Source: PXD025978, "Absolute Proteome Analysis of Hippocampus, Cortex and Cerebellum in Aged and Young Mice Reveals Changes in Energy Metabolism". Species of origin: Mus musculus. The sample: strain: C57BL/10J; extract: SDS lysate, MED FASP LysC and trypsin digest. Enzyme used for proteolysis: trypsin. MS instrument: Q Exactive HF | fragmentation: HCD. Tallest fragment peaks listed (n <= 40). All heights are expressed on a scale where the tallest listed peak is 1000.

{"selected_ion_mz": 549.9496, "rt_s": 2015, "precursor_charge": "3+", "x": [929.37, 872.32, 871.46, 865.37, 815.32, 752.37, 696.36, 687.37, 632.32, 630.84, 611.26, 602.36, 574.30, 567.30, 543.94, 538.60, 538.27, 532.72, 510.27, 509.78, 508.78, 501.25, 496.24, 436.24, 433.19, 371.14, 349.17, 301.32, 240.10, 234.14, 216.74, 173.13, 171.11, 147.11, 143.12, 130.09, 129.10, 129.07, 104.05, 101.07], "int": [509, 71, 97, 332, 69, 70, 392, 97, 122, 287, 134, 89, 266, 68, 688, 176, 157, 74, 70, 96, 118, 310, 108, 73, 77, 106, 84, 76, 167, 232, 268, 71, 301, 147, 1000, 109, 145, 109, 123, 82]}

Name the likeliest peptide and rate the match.
QQMLEREMAVREK
Confidence: almost certain

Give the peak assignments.
543.94: prec-H2O+++; 696.36: y(11)++; 501.25: b(4); 630.84: y(10)++; 574.30: y(9)++; 240.10: b(2)-NH3; 147.11: y(1); 129.10: y(1)-H2O; 104.05: M immonium; 130.09: y(1)-NH3; 371.14: b(3)-NH3; 509.78: y(8)++; 602.36: y(5); 101.07: a(1)